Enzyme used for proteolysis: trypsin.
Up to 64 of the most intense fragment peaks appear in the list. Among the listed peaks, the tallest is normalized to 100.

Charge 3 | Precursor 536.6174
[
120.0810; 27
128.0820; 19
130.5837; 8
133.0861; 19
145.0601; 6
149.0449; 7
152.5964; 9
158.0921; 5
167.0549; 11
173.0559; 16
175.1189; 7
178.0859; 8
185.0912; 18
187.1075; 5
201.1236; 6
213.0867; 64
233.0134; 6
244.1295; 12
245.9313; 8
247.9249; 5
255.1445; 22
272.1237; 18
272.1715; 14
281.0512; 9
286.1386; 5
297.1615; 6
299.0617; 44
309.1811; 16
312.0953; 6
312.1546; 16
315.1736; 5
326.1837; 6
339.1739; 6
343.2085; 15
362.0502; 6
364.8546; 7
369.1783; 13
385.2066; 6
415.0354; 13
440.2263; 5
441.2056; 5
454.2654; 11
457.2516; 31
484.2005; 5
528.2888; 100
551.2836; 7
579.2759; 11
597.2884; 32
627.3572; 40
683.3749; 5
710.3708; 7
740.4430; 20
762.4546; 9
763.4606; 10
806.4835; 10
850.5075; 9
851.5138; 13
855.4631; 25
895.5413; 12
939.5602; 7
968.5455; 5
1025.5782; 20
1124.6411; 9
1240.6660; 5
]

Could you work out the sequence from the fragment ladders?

Precursor record: m/z 536.6174 | charge 3+ | neutral mass 1606.830 Da.

y series, read from the C-terminus, starting from water plus a proton (19.018):
y1 175.1189: +156.1011 = R
y2 272.1715: +97.0526 = P
y3 343.2085: +71.0370 = A
y4 457.2516: +114.0431 = N
y5 528.2888: +71.0372 = A
y6 627.3572: +99.0684 = V
y7 740.4430: +113.0858 = L/I
y8 855.4631: +115.0201 = possibly D
y9 968.5455: +113.0824 = L/I
y10 1025.5782: +57.0327 = G
y11 1124.6411: +99.0629 = V
Step from the last y ion to MH+: 483.20 = residues not identified by this step

From the N-terminus, the b series, with one proton (1.007) as its origin:
b2 173.0559: +172.0486 = a gap, perhaps D + G
b3 272.1237: +99.0678 = V
b4 369.1783: +97.0546 = P
b5 484.2005: +115.0222 = D

Sequence with mass gaps: [172.0486 Da]VPDVGL[115.0201 Da]LVANAPR. L is written for L/I.

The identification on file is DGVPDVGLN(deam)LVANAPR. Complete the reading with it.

The gap of 172.0486 is DG, calculated 172.048.
The gap of 115.0201 is N(deam), calculated 115.027.
Peptide mass: 1606.831 Da (calculated).

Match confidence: 0.99
Assigned peaks: [(145.0601, "a2"), (158.0921, "y1-NH3"), (173.0559, "b2"), (175.1189, "y1"), (185.0912, "internal PD-CO"), (213.0867, "internal PD"), (244.1295, "a3"), (255.1445, "y2-NH3"), (272.1237, "b3"), (272.1715, "y2"), (286.1386, "internal GLN(deam)"), (312.1546, "internal VPD"), (326.1837, "y3-NH3"), (343.2085, "y3"), (369.1783, "b4"), (385.2066, "internal DVGL"), (440.2263, "y4-NH3"), (457.2516, "y4"), (484.2005, "b5"), (528.2888, "y5"), (597.2884, "internal PDVGLN(deam)"), (627.3572, "y6"), (740.4430, "y7"), (855.4631, "y8"), (968.5455, "y9"), (1025.5782, "y10"), (1124.6411, "y11")]